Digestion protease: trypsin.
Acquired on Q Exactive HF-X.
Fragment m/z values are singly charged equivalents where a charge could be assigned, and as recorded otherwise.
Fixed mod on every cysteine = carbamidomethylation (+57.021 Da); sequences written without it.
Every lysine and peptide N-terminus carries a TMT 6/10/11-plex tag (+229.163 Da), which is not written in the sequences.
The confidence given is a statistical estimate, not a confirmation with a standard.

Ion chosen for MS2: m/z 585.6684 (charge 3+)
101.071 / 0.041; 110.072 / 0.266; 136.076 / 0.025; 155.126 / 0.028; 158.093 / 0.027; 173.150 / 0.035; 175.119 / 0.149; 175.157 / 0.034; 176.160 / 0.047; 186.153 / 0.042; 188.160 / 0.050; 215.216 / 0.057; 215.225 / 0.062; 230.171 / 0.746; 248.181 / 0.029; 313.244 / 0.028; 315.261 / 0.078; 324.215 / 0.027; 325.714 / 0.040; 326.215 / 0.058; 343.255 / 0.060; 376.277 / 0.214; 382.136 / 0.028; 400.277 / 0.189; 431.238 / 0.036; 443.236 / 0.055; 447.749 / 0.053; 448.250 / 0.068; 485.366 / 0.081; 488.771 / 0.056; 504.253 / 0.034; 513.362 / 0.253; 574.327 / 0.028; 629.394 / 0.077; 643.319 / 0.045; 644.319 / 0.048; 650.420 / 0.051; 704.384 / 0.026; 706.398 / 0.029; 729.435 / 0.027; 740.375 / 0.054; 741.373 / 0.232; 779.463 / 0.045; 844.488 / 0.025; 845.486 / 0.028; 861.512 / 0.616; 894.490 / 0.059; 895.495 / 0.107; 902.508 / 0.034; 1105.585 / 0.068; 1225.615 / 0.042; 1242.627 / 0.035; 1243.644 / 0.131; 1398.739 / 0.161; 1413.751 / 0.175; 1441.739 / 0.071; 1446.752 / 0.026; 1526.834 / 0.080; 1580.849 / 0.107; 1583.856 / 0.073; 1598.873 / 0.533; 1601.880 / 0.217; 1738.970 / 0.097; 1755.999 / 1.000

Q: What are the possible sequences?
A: LGIHEDSQNRK (99%)

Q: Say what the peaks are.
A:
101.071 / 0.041 imm(Q); 110.072 / 0.266 imm(H); 136.076 / 0.025 n/a; 155.126 / 0.028 n/a; 158.093 / 0.027 n/a; 173.150 / 0.035 n/a; 175.119 / 0.149 n/a; 175.157 / 0.034 n/a; 176.160 / 0.047 n/a; 186.153 / 0.042 n/a; 188.160 / 0.050 n/a; 215.216 / 0.057 n/a; 215.225 / 0.062 n/a; 230.171 / 0.746 whole tag; 248.181 / 0.029 n/a; 313.244 / 0.028 n/a; 315.261 / 0.078 a1; 324.215 / 0.027 n/a; 325.714 / 0.040 b4²⁺; 326.215 / 0.058 n/a; 343.255 / 0.060 b1; 376.277 / 0.214 y1; 382.136 / 0.028 int HED; 400.277 / 0.189 b2; 431.238 / 0.036 n/a; 443.236 / 0.055 n/a; 447.749 / 0.053 b6²⁺; 448.250 / 0.068 n/a; 485.366 / 0.081 a3; 488.771 / 0.056 y6²⁺; 504.253 / 0.034 n/a; 513.362 / 0.253 b3; 574.327 / 0.028 n/a; 629.394 / 0.077 y3-NH3; 643.319 / 0.045 n/a; 644.319 / 0.048 n/a; 650.420 / 0.051 b4; 704.384 / 0.026 n/a; 706.398 / 0.029 n/a; 729.435 / 0.027 n/a; 740.375 / 0.054 n/a; 741.373 / 0.232 n/a; 779.463 / 0.045 b5; 844.488 / 0.025 y5-NH3; 845.486 / 0.028 n/a; 861.512 / 0.616 y5; 894.490 / 0.059 b6; 895.495 / 0.107 n/a; 902.508 / 0.034 n/a; 1105.585 / 0.068 y7; 1225.615 / 0.042 y8-NH3; 1242.627 / 0.035 n/a; 1243.644 / 0.131 n/a; 1398.739 / 0.161 n/a; 1413.751 / 0.175 n/a; 1441.739 / 0.071 n/a; 1446.752 / 0.026 n/a; 1526.834 / 0.080 n/a; 1580.849 / 0.107 n/a; 1583.856 / 0.073 n/a; 1598.873 / 0.533 n/a; 1601.880 / 0.217 n/a; 1738.970 / 0.097 n/a; 1755.999 / 1.000 n/a

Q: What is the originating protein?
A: Heat shock protein HSP 90-alpha (HSP90AA1, P07900), residues 447 to 457.

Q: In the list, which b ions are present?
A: b1, b2, b3, b4, b5 and b6.